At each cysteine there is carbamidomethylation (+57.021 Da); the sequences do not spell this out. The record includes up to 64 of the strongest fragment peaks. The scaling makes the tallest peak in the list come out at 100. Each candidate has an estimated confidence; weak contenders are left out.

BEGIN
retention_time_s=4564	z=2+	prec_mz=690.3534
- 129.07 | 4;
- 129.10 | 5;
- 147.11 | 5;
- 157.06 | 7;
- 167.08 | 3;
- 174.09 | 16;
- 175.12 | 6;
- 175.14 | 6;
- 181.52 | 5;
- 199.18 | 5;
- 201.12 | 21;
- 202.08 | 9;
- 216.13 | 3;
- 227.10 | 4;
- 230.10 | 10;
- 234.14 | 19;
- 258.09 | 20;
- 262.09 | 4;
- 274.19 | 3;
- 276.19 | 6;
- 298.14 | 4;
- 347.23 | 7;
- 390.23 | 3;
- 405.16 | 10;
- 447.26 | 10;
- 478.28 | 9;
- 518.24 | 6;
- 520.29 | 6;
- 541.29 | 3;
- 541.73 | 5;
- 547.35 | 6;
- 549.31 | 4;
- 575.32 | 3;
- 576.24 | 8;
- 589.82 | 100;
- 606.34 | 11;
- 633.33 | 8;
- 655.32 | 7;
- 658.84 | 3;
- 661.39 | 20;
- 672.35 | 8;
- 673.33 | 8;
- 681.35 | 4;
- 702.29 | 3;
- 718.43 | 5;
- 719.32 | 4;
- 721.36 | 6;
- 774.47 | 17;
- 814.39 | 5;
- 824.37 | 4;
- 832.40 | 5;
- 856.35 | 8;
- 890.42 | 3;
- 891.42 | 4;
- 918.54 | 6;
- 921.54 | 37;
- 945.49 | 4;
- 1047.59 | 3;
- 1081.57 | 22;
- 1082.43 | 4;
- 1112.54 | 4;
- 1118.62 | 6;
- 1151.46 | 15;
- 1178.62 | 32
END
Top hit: NSPCFINSLISK
Confidence: 99%
Bonds covered: 10 of 11
Fragment ions: 129.10 [y1-H2O]; 147.11 [y1]; 174.09 [a2]; 201.12 [int. SL]; 202.08 [b2]; 216.13 [y2-H2O]; 230.10 [int. PC-CO]; 234.14 [y2]; 258.09 [int. PC]; 347.23 [y3]; 405.16 [int. PCF]; 518.24 [int. PCFI]; 541.29 [y9^2]; 547.35 [y5]; 589.82 [y10^2]; 633.33 [y11^2]; 661.39 [y6]; 681.35 [precursor-H2O^2]; 702.29 [b6-NH3]; 719.32 [b6]; 774.47 [y7]; 921.54 [y8]; 1081.57 [y9]; 1178.62 [y10]

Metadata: The biological material was derived from Lathyrus oleraceus. Sample conditions: material: chloroplast membrane fraction; extract: sucrose gradient membrane fraction, in-gel tryptic digest. The peptides come from proteins digested with trypsin. Measurements were performed with Orbitrap Eclipse as the instrument.